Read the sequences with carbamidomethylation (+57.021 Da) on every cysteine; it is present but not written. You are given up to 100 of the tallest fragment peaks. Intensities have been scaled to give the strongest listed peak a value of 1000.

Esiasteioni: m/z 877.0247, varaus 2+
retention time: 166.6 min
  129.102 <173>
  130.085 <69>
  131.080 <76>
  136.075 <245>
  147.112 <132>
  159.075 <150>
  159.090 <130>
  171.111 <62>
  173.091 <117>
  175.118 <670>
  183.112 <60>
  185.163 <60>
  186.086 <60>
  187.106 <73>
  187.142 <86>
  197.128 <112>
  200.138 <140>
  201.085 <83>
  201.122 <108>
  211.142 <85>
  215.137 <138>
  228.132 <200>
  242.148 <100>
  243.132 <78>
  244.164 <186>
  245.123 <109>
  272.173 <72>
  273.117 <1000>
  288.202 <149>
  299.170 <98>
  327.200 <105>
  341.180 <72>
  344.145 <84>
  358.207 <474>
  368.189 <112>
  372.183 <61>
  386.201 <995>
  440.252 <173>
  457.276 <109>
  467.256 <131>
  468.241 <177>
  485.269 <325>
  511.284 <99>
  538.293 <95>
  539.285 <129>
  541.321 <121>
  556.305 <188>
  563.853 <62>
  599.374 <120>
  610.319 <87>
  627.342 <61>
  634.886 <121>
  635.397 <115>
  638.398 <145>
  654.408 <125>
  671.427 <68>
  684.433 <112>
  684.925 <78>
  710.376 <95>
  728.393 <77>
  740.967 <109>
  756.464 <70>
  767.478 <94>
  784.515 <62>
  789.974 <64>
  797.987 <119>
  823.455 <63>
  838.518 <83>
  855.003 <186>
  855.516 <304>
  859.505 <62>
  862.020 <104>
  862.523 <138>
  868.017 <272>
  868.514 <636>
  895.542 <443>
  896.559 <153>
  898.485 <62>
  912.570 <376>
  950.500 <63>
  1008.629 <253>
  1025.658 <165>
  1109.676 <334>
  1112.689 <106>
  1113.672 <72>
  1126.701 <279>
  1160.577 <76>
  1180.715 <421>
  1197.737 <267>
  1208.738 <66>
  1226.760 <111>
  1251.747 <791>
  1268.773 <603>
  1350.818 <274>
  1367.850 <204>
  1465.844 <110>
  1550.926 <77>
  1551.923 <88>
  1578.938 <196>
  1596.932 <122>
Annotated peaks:
273.117 → b3
386.201 → b4
1251.747 → y12-NH3
175.118 → y1
868.514 → parent-NH3^2
1268.773 → y12
358.207 → a4
895.542 → y8-NH3
1180.715 → y11-NH3
912.570 → y8
1109.676 → y10-NH3
485.269 → b5
1126.701 → y10
1350.818 → y13-NH3
868.017 → parent-H2O^2
1197.737 → y11
1008.629 → y9-NH3
1367.850 → y13
228.132 → int(NL)
1578.938 → b16
556.305 → b6
468.241 → b5-NH3
1025.658 → y9
159.075 → b2
288.202 → y2
200.138 → int(NL-CO)
215.137 → int(TL)
467.256 → b5-H2O
539.285 → b6-NH3
654.408 → y5-NH3
634.886 → y12^2
541.321 → y4-NH3
599.374 → y11^2
797.987 → y15^2
173.091 → int(AT)
684.433 → y13^2
197.128 → int(TL-H2O)
368.189 → b4-H2O
1465.844 → b15
740.967 → y14^2
457.276 → a5
245.123 → a3
327.200 → int(NLV)
242.148 → int(VAA)
299.170 → int(ANL)
710.376 → b8-H2O
538.293 → b6-H2O
767.478 → y6-NH3
1551.923 → a16 M+1
610.319 → b7-NH3
187.142 → int(TL-CO)
838.518 → y7-NH3
728.393 → b8
1550.926 → a16
131.080 → a2
671.427 → y5
789.974 → b16^2
823.455 → b9-H2O
563.853 → y10^2
898.485 → b10
171.111 → int(VA)
784.515 → y6
627.342 → b7
186.086 → int(AN)
Rank 1: SANLVAATLGAILNRLR
ID confidence: 0.99
Calculated monoisotopic mass: 1752.0370 Da | Precursor mass error: -1.2 ppm | Backbone bonds with an ion: 13 of 16 | Protein match: Hexokinase-1 (Hk1, P17710) | Residues: 438-454 | Taxon: Mus musculus | Residues whose order the peaks leave open: S1-A2, L13-R15

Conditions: In terms of species, the sample is from Mus musculus. Conditions of this sample: genotype: wild type. The peptides result from digestion with trypsin. The fragmentation method was HCD, and the measurements were made on Q Exactive Plus.